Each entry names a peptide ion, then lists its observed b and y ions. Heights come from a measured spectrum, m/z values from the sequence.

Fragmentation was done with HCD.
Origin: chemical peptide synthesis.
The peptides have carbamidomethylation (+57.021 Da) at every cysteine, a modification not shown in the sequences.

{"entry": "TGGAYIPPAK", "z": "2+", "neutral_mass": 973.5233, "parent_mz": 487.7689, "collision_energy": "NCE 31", "peaks": [[873.483,0.09,"y9"],[828.425,0.07,"b9"],[816.461,0.18,"y8"],[759.440,0.09,"y7"],[688.403,0.11,"y6"],[660.335,0.03,"b7"],[525.340,0.09,"y5"],[450.198,0.24,"b5"],[437.245,0.02,"y9^2"],[412.255,0.99,"y4"],[408.734,0.01,"y8^2"],[380.224,0.05,"y7^2"],[315.203,0.15,"y3"],[287.135,0.32,"b4"],[263.173,0.03,"y5^2"],[218.150,0.14,"y2"],[216.098,0.68,"b3"],[159.076,0.35,"b2"],[147.113,1.00,"y1"]]}

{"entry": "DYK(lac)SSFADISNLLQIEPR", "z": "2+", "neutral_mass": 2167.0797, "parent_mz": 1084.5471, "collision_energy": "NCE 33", "peaks": [[1889.997,0.01,"y16"],[1689.881,0.46,"y15"],[1602.849,0.30,"y14"],[1526.737,0.01,"b13"],[1515.817,0.33,"y13"],[1413.653,0.03,"b12"],[1368.748,0.60,"y12"],[1297.711,0.58,"y11"],[1182.684,0.42,"y10"],[1099.494,0.03,"b9"],[1069.600,0.71,"y9"],[986.410,0.02,"b8"],[982.568,0.22,"y8"],[871.383,0.04,"b7"],[868.525,0.13,"y7"],[800.346,0.02,"b6"],[755.441,0.25,"y6"],[653.278,0.01,"b5"],[642.357,0.37,"y5"],[566.246,0.10,"b4"],[550.251,0.01,"b9^2"],[514.298,0.18,"y4"],[479.214,0.76,"b3"],[401.214,0.32,"y3"],[279.098,0.07,"b2"],[272.172,1.00,"y2"],[175.119,0.14,"y1"]]}

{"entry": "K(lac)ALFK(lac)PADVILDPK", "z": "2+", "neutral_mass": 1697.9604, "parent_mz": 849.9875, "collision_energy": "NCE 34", "peaks": [[1498.852,0.13,"y13"],[1427.814,0.47,"y12"],[870.493,0.27,"y8"],[472.277,0.08,"y4"],[272.160,0.86,"b2"],[244.166,1.00,"y2"],[147.113,0.30,"y1"]]}

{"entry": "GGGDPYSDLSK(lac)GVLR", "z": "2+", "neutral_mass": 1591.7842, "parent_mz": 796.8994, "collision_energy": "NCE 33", "peaks": [[1306.700,0.58,"y11"],[1209.647,0.42,"y10"],[1046.584,1.00,"y9"],[959.552,0.41,"y8"],[862.358,0.03,"b9"],[844.525,0.42,"y7"],[768.389,0.02,"y14^2"],[749.274,0.04,"b8"],[731.441,0.46,"y6"],[653.854,0.42,"y11^2"],[644.409,0.15,"y5"],[634.247,0.06,"b7"],[547.215,0.13,"b6"],[444.293,0.26,"y4"],[387.271,0.03,"y3"],[384.151,0.11,"b5"],[288.203,0.10,"y2"],[287.099,0.20,"b4"],[175.119,0.33,"y1"],[172.072,0.15,"b3"],[115.050,0.06,"b2"]]}

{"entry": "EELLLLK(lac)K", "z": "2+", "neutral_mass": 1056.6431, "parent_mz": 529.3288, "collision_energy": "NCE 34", "peaks": [[911.545,0.03,"b7"],[799.565,0.29,"y6"],[686.481,0.52,"y5"],[573.397,1.00,"y4"],[485.261,0.04,"b4"],[460.313,0.69,"y3"],[372.177,0.17,"b3"],[347.229,0.82,"y2"],[259.092,0.48,"b2"],[147.113,0.36,"y1"]]}

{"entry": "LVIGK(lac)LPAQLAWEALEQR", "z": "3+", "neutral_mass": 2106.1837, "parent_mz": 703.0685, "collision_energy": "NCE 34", "peaks": [[1411.733,0.17,"y12"],[1243.643,0.04,"y10"],[1176.735,0.05,"b11"],[1115.584,0.19,"y9"],[1105.698,0.05,"b10"],[1002.500,0.51,"y8"],[992.614,0.32,"b9"],[931.463,1.00,"y7"],[864.555,0.13,"b8"],[745.384,0.75,"y6"],[696.465,0.33,"b6"],[616.341,0.75,"y5"],[583.381,0.35,"b5"],[553.353,0.02,"b10^2"],[545.304,0.31,"y4"],[466.235,0.03,"y7^2"],[432.220,0.26,"y3"],[397.263,0.04,"b7^2"],[383.265,0.03,"b4"],[326.244,0.05,"b3"],[303.178,0.41,"y2"],[213.160,0.33,"b2"],[175.119,0.39,"y1"]]}

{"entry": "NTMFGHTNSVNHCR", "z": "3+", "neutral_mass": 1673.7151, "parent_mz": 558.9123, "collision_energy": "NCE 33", "peaks": [[1181.523,0.11,"y10"],[987.443,0.80,"y8"],[886.395,0.78,"y7"],[780.843,0.09,"y13^2"],[772.352,0.38,"y6"],[730.320,0.63,"y12^2"],[685.320,0.32,"y5"],[670.794,0.06,"b12^2"],[664.799,1.00,"y11^2"],[591.265,0.70,"y10^2"],[586.251,0.99,"y4"],[562.754,0.57,"y9^2"],[494.225,0.25,"y8^2"],[472.209,0.47,"y3"],[347.138,0.05,"b3"],[343.164,0.06,"y5^2"],[335.150,0.25,"y2"],[293.629,0.13,"y4^2"],[236.608,0.12,"y3^2"],[216.098,0.65,"b2"],[175.119,0.18,"y1"]]}

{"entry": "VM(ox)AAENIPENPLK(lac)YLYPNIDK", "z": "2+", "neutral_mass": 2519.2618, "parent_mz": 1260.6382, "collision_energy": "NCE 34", "peaks": [[1775.921,0.38,"y14"],[1549.826,0.04,"y12"],[1435.783,0.17,"y11"],[1225.646,0.08,"y9"],[1182.546,0.02,"b11"],[1085.493,0.02,"b10"],[1025.530,0.26,"y8"],[888.464,0.02,"y14^2"],[886.450,0.04,"b15^2"],[862.467,0.17,"y7"],[749.383,0.41,"y6"],[745.355,0.30,"b7"],[632.271,0.23,"b6"],[586.320,1.00,"y5"],[518.228,0.12,"b5"],[489.267,0.07,"y4"],[389.185,0.21,"b4"],[375.224,0.09,"y3"],[318.148,0.39,"b3"],[262.140,0.08,"y2"],[247.111,0.30,"b2"],[147.113,0.04,"y1"]]}